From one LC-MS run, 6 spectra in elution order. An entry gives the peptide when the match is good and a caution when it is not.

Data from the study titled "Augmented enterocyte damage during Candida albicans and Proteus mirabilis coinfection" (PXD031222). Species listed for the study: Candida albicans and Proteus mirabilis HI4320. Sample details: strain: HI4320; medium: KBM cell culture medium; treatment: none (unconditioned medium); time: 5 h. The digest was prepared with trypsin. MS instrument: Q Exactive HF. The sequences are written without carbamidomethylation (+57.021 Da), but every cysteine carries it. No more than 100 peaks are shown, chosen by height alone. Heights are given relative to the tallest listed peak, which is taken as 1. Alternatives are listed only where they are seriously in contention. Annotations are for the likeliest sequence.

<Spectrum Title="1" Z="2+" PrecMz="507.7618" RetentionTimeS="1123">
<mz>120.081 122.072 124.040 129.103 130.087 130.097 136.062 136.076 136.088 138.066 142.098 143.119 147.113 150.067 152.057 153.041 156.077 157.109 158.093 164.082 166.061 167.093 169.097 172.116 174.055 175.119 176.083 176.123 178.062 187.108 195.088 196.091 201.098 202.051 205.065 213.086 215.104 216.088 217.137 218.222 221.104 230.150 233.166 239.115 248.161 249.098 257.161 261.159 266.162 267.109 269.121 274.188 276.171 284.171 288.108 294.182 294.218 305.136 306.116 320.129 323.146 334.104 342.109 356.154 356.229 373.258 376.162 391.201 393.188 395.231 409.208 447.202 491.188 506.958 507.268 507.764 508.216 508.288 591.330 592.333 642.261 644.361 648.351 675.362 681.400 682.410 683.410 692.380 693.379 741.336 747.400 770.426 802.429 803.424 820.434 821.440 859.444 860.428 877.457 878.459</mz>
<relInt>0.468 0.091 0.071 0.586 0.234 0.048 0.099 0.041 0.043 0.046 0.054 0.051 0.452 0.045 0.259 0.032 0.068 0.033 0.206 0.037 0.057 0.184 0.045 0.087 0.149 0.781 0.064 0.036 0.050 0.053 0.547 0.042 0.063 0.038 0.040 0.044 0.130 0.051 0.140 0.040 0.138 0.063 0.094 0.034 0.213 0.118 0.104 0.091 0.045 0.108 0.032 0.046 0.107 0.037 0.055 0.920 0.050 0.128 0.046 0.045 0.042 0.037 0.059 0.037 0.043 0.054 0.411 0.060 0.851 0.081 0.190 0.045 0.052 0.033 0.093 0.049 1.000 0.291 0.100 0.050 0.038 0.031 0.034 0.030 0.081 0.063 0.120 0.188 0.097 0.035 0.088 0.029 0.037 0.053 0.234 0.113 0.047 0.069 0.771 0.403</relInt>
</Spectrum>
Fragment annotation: 175.119 (y1 +R) | 274.188 (y2 +V) | 373.258 (y3 +V) | 591.330 (y5 +SM) | 692.380 (y6 +T) | 820.434 (y7 +Q) | 877.457 (y8 +G) | 195.088 (b2 +HG) | 323.146 (b3 +Q) | 642.261 (b6 +TSM) | 741.336 (b7 +V) | 157.109 (y1-18) | 158.093 (y1-17) | 257.161 (y2-17) | 356.229 (y3-17) | 802.429 (y7-18) | 859.444 (y8-18) | 860.428 (y8-17) | 305.136 (b3-18) | 306.116 (b3-17) | 167.093 (a2) | 507.764 (precursor^2+) | 320.129 (internal-TSM) | 176.123 (y1 iso1) | 196.091 (b2 iso1) | 592.333 (y5 iso1) | 693.379 (y6 iso1) | 821.440 (y7 iso1) | 878.459 (y8 iso1)
Ranking:
#1 HGQTSMVVR (99%)
Mods: none
Molecular formula: C41H71N15O13S
Monoisotopic mass: 1013.5076 Da
Backbone bonds with an ion: 7 of 8
Taxon: Proteus mirabilis
Order taken from the database: S5-M6

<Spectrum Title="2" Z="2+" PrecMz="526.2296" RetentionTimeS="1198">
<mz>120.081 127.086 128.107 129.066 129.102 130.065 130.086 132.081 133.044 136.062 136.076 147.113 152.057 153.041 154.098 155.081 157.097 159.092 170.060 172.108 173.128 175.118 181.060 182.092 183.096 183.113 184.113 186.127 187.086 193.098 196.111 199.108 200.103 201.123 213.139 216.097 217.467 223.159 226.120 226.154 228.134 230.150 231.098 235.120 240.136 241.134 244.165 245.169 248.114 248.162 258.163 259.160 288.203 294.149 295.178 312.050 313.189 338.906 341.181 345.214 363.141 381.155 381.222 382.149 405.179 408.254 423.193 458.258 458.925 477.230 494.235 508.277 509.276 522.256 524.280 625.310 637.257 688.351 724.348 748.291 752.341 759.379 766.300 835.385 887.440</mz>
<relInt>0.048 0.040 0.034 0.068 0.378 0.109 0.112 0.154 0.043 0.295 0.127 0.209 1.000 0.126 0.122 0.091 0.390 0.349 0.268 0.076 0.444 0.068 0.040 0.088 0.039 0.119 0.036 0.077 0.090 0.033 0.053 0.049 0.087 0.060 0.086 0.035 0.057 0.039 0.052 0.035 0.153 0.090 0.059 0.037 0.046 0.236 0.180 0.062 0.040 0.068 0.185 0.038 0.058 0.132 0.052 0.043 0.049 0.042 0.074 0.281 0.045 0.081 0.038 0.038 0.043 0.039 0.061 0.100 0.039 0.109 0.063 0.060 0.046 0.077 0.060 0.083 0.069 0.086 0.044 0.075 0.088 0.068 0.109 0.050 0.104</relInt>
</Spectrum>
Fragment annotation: 147.113 (y1 +K) | 477.230 (y4 +SNE) | 637.257 (y5 +C) | 766.300 (y6 +E) | 129.102 (y1-18) | 130.086 (y1-17) | 748.291 (y6-18) | 258.163 (a2) | 133.044 (imm C(cam)) | 159.092 (imm W)
Ranking:
#1 WVECSNEK (90%)
Mods: only the fixed ones
Molecular formula: C44H66N12O16S
Monoisotopic mass: 1050.4440 Da
Backbone bonds with an ion: 4 of 7
Taxon: Proteus mirabilis
Order taken from the database: W1-V2, S5-E7

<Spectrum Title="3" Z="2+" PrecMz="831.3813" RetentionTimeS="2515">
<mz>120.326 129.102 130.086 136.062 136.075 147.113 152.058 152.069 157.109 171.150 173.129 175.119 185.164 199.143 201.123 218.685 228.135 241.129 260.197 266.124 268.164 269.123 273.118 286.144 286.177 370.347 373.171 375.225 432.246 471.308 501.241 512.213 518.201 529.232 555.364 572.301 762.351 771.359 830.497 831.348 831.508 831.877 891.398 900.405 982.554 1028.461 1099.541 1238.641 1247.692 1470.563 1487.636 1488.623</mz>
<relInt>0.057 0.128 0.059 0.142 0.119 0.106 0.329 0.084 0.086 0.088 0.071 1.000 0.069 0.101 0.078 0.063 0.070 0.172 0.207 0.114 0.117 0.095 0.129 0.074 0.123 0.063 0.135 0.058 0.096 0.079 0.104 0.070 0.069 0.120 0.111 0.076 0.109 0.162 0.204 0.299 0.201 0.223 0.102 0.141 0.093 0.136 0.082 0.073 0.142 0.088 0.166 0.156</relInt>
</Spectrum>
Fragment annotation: 175.119 (y1 +R) | 762.351 (y6) | 891.398 (y7 +E) | 286.144 (b2 +RE) | 529.232 (b4 +NE) | 771.359 (b6 +LE) | 900.405 (b7 +E) | 1028.461 (b8 +Q) | 1487.636 (b12) | 157.109 (y1-18) | 273.118 (y2-17) | 518.201 (y4-17) | 373.171 (y6-17^2+) | 269.123 (b2-17) | 512.213 (b4-17) | 501.241 (a4) | 228.135 (internal-QV)
Ranking:
#1 RENELEEQVMNDR (90%)
Mods: none
Molecular formula: C65H108N22O27S
Monoisotopic mass: 1660.7475 Da
Backbone bonds with an ion: 6 of 12
Taxon: Proteus mirabilis
Order taken from the database: R1-E2, N3-E4, L5-E6, V9-D12

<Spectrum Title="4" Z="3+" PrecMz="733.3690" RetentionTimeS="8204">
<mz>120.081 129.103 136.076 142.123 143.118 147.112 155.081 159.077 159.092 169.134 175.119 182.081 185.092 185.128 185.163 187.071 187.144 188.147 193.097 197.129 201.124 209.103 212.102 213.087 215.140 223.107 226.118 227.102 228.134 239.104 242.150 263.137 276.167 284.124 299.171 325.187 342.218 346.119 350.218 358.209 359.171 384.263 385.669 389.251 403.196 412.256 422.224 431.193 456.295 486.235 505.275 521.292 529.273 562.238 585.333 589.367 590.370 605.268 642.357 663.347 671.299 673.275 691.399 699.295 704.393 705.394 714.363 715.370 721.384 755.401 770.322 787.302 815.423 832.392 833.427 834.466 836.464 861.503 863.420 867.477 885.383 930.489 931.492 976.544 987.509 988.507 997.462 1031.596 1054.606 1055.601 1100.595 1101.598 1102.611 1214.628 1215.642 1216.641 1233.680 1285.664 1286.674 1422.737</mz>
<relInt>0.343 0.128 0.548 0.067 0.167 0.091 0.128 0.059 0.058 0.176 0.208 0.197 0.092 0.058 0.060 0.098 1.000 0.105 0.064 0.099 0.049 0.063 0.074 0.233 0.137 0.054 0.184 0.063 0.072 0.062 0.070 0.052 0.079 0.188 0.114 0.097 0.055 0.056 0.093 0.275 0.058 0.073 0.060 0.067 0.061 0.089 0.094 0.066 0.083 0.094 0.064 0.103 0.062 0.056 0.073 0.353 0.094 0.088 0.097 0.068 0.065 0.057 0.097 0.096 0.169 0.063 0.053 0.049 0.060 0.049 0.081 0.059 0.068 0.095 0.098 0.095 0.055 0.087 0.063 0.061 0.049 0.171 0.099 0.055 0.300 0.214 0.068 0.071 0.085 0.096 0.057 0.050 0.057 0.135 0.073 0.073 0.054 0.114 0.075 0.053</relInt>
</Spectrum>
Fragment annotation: 175.119 (y1 +R) | 276.167 (y2 +T) | 389.251 (y3 +I) | 589.367 (y5 +SI) | 704.393 (y6 +D) | 833.427 (y7 +E) | 930.489 (y8 +P) | 987.509 (y9 +G) | 1100.595 (y10 +I) | 1214.628 (y11 +N) | 1285.664 (y12 +A) | 1422.737 (y13 +H) | 215.140 (b2 +TL) | 815.423 (y7-18) | 197.129 (b2-18) | 187.144 (a2) | 284.124 (internal-PDA) | 299.171 (internal-ANI) | 431.193 (internal-PDAF) | 699.295 (internal-PDAFMH) | 120.081 (imm F) | 188.147 (a2 iso1) | 590.370 (y5 iso1) | 705.394 (y6 iso1) | 931.492 (y8 iso1) | 988.507 (y9 iso1) | 1101.598 (y10 iso1) | 1215.642 (y11 iso1) | 1216.641 (y11 iso2) | 1286.674 (y12 iso1)
Ranking:
#1 TLPDAFMHANIGPEDSIITR (99%)
Mods: none
Molecular formula: C96H152N26O31S
Monoisotopic mass: 2197.0838 Da
Backbone bonds with an ion: 13 of 19
Taxon: Proteus mirabilis
Order taken from the database: T1-L2, P3-M7, S16-I17

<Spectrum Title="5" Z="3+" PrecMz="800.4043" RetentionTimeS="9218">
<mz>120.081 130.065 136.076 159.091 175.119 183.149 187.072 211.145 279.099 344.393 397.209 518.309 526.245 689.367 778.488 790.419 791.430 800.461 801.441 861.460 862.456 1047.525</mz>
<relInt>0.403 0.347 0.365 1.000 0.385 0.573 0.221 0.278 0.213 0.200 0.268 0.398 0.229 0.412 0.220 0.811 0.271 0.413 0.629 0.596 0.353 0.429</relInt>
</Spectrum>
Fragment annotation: 175.119 (y1 +R) | 518.309 (y4 +PVF) | 689.367 (y6 +GN) | 790.419 (y7 +T) | 861.460 (y8 +A) | 1047.525 (y9 +W) | 183.149 (internal-PI-28) | 187.072 (internal-GE) | 211.145 (internal-PI) | 397.209 (internal-PIGE) | 120.081 (imm F) | 159.091 (imm W) | 862.456 (y8 iso1)
Ranking:
#1 ISNNDIVPIGEEAWATGNPVFR (90%)
Mods: none
Molecular formula: C107H163N29O34
Monoisotopic mass: 2398.1917 Da
Backbone bonds with an ion: 6 of 21
Taxon: Proteus mirabilis
Order taken from the database: I1-A13, G17-N18, P19-F21

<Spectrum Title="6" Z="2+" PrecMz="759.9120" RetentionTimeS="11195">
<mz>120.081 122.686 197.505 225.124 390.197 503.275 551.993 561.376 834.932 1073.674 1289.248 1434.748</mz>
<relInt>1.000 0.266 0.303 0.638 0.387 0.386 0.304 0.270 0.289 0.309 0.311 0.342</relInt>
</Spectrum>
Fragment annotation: 503.275 (y5) | 390.197 (b3 +[Acetyl]-SLF) | 225.124 (b2-18) | 120.081 (imm F)
Ranking:
#1 [Acetyl]-SLFNQIASLLGGEK (60%)
#2 something else (40%)